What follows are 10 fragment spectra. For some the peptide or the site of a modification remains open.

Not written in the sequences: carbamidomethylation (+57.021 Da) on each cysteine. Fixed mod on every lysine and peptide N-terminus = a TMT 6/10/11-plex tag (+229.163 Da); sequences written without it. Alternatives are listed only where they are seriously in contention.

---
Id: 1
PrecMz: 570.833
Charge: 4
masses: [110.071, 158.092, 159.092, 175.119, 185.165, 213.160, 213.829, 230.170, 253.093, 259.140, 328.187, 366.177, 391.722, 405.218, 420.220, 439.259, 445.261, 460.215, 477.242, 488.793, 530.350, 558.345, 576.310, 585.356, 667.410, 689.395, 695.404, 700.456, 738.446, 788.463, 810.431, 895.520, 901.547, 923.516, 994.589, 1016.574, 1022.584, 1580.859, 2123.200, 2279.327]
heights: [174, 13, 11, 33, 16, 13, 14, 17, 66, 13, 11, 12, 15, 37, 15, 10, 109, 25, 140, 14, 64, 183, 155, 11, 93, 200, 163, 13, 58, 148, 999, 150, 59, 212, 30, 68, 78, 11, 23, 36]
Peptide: LQNWAHEKDPQVK
Match confidence: 60%
Ion assignments: Imm-H (110.07) | whole tag (230.17) | y4 (700.46) | Imm-W (159.09) | b9 (1580.86) | b3 (585.36)

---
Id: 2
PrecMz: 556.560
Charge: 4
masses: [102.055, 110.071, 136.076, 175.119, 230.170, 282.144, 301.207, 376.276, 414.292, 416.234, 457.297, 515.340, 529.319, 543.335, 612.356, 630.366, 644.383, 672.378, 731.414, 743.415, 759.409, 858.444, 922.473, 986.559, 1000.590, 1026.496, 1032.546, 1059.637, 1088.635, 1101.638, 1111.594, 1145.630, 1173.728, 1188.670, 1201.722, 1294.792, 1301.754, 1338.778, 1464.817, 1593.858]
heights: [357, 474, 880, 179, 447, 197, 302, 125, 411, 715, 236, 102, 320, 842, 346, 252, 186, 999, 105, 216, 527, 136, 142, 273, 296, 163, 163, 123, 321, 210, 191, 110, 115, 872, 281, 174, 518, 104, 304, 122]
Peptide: ADLTEYLSTHYKAPR
Match confidence: 99%
Modified residues: only the fixed ones; Chemical formula: C95[13C]8H161N23[15N]2O29; Bonds covered: 10 of 14; Protein's organism: Homo sapiens
Ion assignments: Imm-Y (136.08) | y8 (1188.67) | b2 (416.23) | b5 (759.41) | y9 (1301.75) | Imm-H (110.07) | whole tag (230.17) | Imm-E (102.06) | b4-H2O (612.36) | b3 (529.32) | y10 (1464.82) | b1 (301.21) | y6 (1000.59) | b4 (630.37) | y7 (1101.64) | y1 (175.12) | b6 (922.47) | y11 (1593.86) | a5 (731.41)

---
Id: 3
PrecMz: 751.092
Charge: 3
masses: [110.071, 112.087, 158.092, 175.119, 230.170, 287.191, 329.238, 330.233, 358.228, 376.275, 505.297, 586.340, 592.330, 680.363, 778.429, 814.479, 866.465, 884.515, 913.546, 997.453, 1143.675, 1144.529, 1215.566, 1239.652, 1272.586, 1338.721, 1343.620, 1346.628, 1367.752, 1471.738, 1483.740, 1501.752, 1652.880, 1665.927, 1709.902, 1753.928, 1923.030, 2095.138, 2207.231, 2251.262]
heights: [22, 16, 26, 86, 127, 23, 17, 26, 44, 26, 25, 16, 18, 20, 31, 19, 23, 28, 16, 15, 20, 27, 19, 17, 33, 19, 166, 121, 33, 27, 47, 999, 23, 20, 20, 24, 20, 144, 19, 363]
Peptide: VQEAARPEEVVSQTPLLR
Match confidence: 90%
Modified residues: only the fixed ones; Chemical formula: C95[13C]4H168N27[15N]O31; Bonds covered: 9 of 17; Protein's organism: Homo sapiens
Ion assignments: p (2251.26) | whole tag (230.17) | y1 (175.12) | y12 (1367.75) | b6 (884.52) | y1-NH3 (158.09) | b14 (1753.93) | b13 (1652.88) | y15 (1665.93) | y17 (1923.03) | b10 (1338.72) | y7 (814.48) | b9 (1239.65) | b1 (329.24) | y8 (913.55) | Imm-R-NH3 (112.09) | b3 (586.34)

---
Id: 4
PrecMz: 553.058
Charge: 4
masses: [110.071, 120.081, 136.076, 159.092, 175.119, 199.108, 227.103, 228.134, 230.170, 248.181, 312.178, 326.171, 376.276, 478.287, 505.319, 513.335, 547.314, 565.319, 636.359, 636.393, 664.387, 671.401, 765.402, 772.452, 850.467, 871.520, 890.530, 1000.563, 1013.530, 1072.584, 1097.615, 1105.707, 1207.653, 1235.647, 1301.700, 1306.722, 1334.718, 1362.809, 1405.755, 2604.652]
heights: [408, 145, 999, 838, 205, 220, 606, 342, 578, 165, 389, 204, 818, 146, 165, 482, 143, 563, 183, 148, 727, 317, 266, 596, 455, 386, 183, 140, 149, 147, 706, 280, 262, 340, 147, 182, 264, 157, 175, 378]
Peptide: TFSVWYVPEVTGTHK
Match confidence: 99%
Modified residues: only the fixed ones; Chemical formula: C99[13C]8H159N21[15N]2O27; Bonds covered: 12 of 14; Protein's organism: Homo sapiens
Ion assignments: Imm-Y (136.08) | Imm-W (159.09) | y1 (376.28) | b4 (664.39) | y8 (1097.62) | PE internal (227.10) | y5 (772.45) | whole tag (230.17) | b3 (565.32) | y2 (513.34) | b5 (850.47) | Imm-H (110.07) | y6 (871.52) | y4 (671.40) | PE-CO internal (199.11) | VPE internal (326.17) | b6 (1013.53) | a4 (636.39) | b2 (478.29) | Imm-F (120.08) | y7 (1000.56)

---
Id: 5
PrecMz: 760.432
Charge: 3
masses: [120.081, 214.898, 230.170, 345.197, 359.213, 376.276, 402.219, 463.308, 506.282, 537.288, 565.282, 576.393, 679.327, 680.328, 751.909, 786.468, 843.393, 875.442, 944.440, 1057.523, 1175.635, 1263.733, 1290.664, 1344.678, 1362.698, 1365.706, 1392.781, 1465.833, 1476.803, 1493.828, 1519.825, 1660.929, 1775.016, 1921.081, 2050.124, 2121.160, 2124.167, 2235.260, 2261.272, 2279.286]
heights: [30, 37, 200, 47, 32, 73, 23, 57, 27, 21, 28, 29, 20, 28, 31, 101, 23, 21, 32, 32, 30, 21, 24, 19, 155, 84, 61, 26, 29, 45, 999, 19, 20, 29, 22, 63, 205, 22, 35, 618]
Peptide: EFLSAKEETPGAGQK
Match confidence: 90%
Modified residues: only the fixed ones; Chemical formula: C93[13C]12H170N21[15N]3O31; Bonds covered: 7 of 14; Protein's organism: Homo sapiens
Ion assignments: p (2279.29) | whole tag (230.17) | y6 (786.47) | y1 (376.28) | b8 (1392.78) | b9 (1493.83) | b1 (359.21) | Imm-F (120.08) | b9-NH3 (1476.80) | y14 (1921.08) | b2 (506.28) | a9 (1465.83) | b7 (1263.73) | y12 (1660.93)

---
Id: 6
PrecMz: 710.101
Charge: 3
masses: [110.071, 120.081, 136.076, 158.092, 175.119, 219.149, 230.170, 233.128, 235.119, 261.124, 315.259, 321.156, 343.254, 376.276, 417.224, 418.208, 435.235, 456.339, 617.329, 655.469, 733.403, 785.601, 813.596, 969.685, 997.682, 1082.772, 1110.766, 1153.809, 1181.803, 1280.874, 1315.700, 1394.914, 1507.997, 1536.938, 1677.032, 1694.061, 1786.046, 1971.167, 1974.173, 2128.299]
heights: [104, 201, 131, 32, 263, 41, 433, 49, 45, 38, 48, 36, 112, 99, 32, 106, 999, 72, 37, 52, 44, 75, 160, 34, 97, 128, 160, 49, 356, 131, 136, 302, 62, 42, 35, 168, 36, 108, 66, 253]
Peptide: LLKPSLAVNLADPYR
Match confidence: 99%
Modified residues: only the fixed ones; Chemical formula: C93[13C]8H168N22[15N]2O25; Bonds covered: 11 of 14; Protein's organism: Homo sapiens
Ion assignments: y3 (435.24) | whole tag (230.17) | b7 (1181.80) | b9 (1394.91) | y1 (175.12) | p (2128.30) | b12 (1694.06) | b3 (813.60) | b6 (1110.77) | y12 (1315.70) | Imm-Y (136.08) | b8 (1280.87) | a6 (1082.77) | b1 (343.25) | y3-NH3 (418.21) | b5 (997.68) | a3 (785.60) | b2 (456.34) | b10 (1508.00) | PY-CO internal (233.13) | a7 (1153.81) | a1 (315.26) | PY internal (261.12) | y14 (1786.05) | y2-NH3 (321.16) | b12-NH3 (1677.03) | a5 (969.69) | y1-NH3 (158.09) | y3-H2O (417.22)

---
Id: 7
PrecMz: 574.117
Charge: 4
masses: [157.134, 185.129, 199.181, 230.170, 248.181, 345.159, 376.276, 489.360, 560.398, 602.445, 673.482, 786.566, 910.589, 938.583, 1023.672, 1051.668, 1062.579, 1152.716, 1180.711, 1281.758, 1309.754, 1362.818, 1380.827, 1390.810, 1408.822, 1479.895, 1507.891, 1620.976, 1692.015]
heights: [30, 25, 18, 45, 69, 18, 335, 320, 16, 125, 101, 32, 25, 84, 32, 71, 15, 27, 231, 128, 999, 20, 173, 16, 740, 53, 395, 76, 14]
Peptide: DFKWKLDAILK
Match confidence: 85%
Modified residues: only the fixed ones; Chemical formula: C99[13C]16H185N19[15N]4O24; Bonds covered: 4 of 10; Protein's organism: Homo sapiens
Ion assignments: y1 (376.28) | y2 (489.36) | y3 (602.45) | y4 (673.48) | b7 (1620.98) | whole tag (230.17) | b8 (1692.02)

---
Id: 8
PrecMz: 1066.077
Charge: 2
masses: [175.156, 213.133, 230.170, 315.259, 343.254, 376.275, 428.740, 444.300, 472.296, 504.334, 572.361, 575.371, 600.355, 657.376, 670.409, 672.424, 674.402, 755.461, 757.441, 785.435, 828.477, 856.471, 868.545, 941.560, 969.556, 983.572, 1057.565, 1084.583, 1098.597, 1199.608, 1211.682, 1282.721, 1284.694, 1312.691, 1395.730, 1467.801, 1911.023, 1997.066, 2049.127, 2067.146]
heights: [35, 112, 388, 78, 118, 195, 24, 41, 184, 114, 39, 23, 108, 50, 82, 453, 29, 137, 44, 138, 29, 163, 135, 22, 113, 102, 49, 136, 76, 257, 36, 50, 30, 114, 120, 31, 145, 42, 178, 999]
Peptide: LEQGQAIDDLM[Oxidation]PAQK
Match confidence: 99%
Modified residues: oxidation on M11; Chemical formula: C86[13C]8H157N21[15N]2O30S; Bonds covered: 14 of 14; Protein's organism: Homo sapiens
Ion assignments: y4 (672.42) | whole tag (230.17) | b9 (1199.61) | y1 (376.28) | b2 (472.30) | b6 (856.47) | b5 (785.44) | y5-CH4SO (755.46) | b8 (1084.58) | y6-CH4SO (868.55) | b11-CH4SO (1395.73) | b1 (343.25) | b10 (1312.69) | y2 (504.33) | b7 (969.56) | b3 (600.36) | y7-CH4SO (983.57) | a1 (315.26) | y8-CH4SO (1098.60) | y10-CH4SO (1282.72) | b4 (657.38) | p-NH3(2+) (1057.57) | a5 (757.44) | a2 (444.30) | a3 (572.36) | y9-CH4SO (1211.68) | y12-CH4SO (1467.80) | a10 (1284.69) | a6 (828.48) | y3 (575.37) | a7 (941.56)

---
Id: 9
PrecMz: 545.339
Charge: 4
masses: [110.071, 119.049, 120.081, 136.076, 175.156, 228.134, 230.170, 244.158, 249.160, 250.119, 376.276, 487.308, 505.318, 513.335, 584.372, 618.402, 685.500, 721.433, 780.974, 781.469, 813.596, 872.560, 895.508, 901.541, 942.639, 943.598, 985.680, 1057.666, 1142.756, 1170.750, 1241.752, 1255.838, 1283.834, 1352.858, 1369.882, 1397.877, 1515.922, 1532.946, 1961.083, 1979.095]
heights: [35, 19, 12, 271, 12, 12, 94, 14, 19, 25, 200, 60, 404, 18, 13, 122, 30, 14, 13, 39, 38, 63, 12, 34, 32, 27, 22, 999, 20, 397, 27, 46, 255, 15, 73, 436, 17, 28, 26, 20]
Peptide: ILKEDILNYLEK
Match confidence: 99%
Modified residues: only the fixed ones; Chemical formula: C93[13C]12H175N18[15N]3O27; Bonds covered: 9 of 11; Protein's organism: Homo sapiens
Ion assignments: b5 (1057.67) | b8 (1397.88) | y2 (505.32) | b6 (1170.75) | Imm-Y (136.08) | b7 (1283.83) | y1 (376.28) | y3 (618.40) | whole tag (230.17) | a8 (1369.88) | y2-H2O (487.31) | a7 (1255.84) | y4 (781.47) | b3 (813.60) | b4 (942.64) | a6 (1142.76) | y2-H2O(2+) (244.16) | b9(2+) (780.97) | LN internal (228.13) | y5 (895.51)

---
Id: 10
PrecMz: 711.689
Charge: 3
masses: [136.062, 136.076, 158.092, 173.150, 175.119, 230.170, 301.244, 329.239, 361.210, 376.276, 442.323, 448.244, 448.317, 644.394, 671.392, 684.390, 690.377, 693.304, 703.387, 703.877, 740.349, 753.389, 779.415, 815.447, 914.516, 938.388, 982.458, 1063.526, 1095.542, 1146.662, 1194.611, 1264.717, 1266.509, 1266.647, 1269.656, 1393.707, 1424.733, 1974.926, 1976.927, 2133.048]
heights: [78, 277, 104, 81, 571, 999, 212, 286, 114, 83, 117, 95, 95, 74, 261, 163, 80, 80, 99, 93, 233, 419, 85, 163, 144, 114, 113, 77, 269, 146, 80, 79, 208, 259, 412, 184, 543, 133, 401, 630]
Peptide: MSYEPNKDPYGSMR
Match confidence: 90%
Modified residues: only the fixed ones; Chemical formula: C87[13C]8H147N21[15N]2O28S2; Bonds covered: 4 of 13; Protein's organism: Homo sapiens
Ion assignments: whole tag (230.17) | p (2133.05) | y1 (175.12) | Imm-Y (136.08) | b4 (740.35) | y10 (1393.71) | b1 (361.21) | y1-NH3 (158.09) | b2 (448.24) | y6-NH3 (693.30)

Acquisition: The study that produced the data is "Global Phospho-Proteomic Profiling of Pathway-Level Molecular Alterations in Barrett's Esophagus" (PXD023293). The sample derives from Homo sapiens. Protease for the digest: trypsin. For these measurements the instrument was Q Exactive HF-X. Processing: isotope clusters collapsed and converted to charge 1; other peaks left as measured.